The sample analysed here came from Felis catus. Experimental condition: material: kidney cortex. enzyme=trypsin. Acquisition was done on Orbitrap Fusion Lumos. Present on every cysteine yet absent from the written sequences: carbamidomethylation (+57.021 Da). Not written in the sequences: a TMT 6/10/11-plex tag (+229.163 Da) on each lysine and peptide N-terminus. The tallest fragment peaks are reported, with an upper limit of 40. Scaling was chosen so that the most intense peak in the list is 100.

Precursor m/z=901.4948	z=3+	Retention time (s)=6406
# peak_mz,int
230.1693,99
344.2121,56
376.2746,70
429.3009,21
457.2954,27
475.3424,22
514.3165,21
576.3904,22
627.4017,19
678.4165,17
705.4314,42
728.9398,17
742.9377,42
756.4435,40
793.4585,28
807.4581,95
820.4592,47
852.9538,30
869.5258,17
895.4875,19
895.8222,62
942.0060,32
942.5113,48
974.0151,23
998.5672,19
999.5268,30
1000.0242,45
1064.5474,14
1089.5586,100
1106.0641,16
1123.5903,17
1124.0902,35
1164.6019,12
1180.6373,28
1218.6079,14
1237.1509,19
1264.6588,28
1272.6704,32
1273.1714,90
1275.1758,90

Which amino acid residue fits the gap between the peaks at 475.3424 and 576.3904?
With a residue mass of 101.0477, threonine (T) matches the gap of 101.0480.

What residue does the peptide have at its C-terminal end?
The residue is lysine (K).

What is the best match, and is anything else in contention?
{"NLGLELEKEEPGDDETVK": "almost certain"}

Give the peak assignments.
230.1693 = tag ion, 344.2121 = b1, 376.2746 = y1, 429.3009 = a2, 457.2954 = b2, 475.3424 = y2, 514.3165 = b3, 576.3904 = y3, 627.4017 = b4, 678.4165 = b8 2+, 705.4314 = y4, 742.9377 = b9 2+, 756.4435 = b5, 807.4581 = b10 2+, 820.4592 = y5, 852.9538 = y11 2+, 869.5258 = b6, 895.4875 = precursor-H2O 3+, 895.8222 = precursor-NH3 3+, 942.0060 = b13 2+, 942.5113 = b13 2+ iso1, 974.0151 = y13 2+, 998.5672 = b7, 999.5268 = b14 2+, 1000.0242 = b14 2+ iso1, 1089.5586 = y8, 1123.5903 = y16 2+, 1124.0902 = y16 2+ iso1, 1218.6079 = y9

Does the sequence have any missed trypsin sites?
Count: 1. Location: after K8.

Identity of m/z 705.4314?
The signal at m/z 705.4314 is annotated y4: the last 4 residues (ETVK), charge 1+.

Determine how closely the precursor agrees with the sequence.
The calculated value is m/z 901.4950, and the resulting error is -0.2 ppm.

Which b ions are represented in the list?
b1, b2, b3, b4, b5, b6, b7, b8, b9, b10, b13 and b14.